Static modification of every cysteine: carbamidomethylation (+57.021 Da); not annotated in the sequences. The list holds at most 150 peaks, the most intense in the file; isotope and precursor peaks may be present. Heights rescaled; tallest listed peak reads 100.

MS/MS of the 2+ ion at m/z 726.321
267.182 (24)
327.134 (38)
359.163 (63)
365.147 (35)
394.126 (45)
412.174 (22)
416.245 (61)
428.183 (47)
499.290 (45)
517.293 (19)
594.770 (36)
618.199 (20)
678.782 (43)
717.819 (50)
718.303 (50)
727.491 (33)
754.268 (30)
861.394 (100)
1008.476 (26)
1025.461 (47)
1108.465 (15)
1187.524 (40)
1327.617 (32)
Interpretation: YTYYDDNTPATK, probable
Bond coverage: 5 of 11; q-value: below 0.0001; From protein: Outer membrane receptor for ferrienterochelin and colicins (SAMN05444388_108106, A0A1M5RDD6); Location: 410-421; Organism: Flavobacterium johnsoniae; Residues the ladder does not order: Y1-T2, D5-N7, P9-K12
Identified fragments:
* 327.134 = int YY
* 394.126 = int YDD
* 416.245 = y4
* 428.183 = b3
* 499.290 = y5-H2O
* 517.293 = y5
* 717.819 = precursor-NH3++
* 861.394 = y8
* 1187.524 = y10

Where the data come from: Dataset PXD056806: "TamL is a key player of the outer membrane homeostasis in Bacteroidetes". The sample material stems from Flavobacterium johnsoniae. Recorded for this sample: medium: CYE medium. Digestion protease: trypsin. Spectrometer: timsTOF Pro.